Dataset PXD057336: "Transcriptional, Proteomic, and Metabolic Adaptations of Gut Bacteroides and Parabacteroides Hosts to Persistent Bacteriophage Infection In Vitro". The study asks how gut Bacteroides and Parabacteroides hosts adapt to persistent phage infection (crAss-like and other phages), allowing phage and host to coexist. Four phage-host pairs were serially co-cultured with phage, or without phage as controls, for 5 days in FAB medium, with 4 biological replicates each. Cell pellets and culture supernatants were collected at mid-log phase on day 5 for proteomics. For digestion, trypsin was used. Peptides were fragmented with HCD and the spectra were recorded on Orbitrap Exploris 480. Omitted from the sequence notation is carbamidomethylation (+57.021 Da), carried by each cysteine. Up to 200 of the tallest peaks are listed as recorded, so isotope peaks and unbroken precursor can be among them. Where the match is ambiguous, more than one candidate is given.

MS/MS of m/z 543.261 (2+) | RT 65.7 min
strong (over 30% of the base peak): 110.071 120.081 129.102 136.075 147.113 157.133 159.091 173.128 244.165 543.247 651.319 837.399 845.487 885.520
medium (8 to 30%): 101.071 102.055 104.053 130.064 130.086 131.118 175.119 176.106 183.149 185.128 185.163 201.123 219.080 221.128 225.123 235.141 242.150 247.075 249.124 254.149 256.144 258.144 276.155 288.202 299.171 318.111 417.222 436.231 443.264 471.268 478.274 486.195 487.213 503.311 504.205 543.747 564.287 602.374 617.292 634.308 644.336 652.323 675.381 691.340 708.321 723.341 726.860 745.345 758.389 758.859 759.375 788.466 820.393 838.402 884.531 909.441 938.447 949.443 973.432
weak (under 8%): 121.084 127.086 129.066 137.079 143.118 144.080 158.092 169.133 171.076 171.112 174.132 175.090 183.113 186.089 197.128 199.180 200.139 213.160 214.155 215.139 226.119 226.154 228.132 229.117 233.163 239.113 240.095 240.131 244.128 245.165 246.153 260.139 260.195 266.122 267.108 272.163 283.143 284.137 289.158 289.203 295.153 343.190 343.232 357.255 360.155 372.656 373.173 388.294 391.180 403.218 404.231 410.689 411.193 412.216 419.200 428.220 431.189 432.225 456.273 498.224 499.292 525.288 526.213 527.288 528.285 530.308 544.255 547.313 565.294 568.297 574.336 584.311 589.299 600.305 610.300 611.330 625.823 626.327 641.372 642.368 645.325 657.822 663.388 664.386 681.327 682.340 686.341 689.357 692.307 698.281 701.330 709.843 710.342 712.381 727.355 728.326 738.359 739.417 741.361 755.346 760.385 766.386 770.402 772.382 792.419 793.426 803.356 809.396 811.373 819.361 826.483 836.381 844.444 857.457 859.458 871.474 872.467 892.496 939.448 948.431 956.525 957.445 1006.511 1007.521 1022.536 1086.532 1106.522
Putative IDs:
1. FTWSQFNR 99%
Chemical formula: C51H68N14O13
Monoisotopic mass: 1084.5090 Da
Backbone bonds with an ion: 7 of 7
Residues whose order the peaks leave open: none
Peaks accounted for:
mz,ion
120.081,F immonium
837.399,y6
651.319,y5
159.091,W immonium
221.128,a2
101.071,Q immonium
175.119,y1
838.402,y6+i
938.447,y7
652.323,y5+i
564.287,y4
249.124,b2
436.231,y3
289.158,y2
410.689,y6-NH3^2
939.448,y7+i
158.092,y1-NH3
411.193,y6-NH3^2+i
419.200,y6^2
121.084,F immonium+i
565.294,y4+i
Likely interfering peptide: IQGIGAGFVPK, 2+, precursor 543.82. Ions: y1 147.113, b2 242.150, y2 244.165, b3 299.171, y3 343.232, y7 675.381, y8 788.466, y9 845.487